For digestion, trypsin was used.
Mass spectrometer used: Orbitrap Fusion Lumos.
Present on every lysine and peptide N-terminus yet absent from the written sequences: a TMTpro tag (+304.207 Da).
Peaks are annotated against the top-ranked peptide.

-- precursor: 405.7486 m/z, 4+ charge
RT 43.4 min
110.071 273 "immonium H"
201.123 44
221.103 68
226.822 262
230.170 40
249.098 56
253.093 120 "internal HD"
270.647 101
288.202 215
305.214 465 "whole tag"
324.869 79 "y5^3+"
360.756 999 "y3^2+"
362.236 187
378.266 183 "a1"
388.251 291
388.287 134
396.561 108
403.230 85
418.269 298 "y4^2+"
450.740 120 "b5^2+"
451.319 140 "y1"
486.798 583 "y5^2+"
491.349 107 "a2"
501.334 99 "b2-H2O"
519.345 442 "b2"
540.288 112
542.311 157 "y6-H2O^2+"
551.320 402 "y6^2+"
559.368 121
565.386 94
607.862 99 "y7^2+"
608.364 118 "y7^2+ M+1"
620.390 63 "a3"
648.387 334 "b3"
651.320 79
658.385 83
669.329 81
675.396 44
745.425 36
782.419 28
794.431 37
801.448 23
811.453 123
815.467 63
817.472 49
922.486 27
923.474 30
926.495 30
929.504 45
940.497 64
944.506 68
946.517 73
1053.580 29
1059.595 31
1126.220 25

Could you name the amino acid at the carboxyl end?
Residue: lysine (K).

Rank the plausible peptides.
1) TIEHDLRK [secure, 99%]

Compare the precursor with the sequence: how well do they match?
The m/z should be 405.7486 in theory, so the error is +0.1 ppm.

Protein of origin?
Prolyl oligopeptidase family protein (Bd3466, Q6MHS4), residues 67 to 74.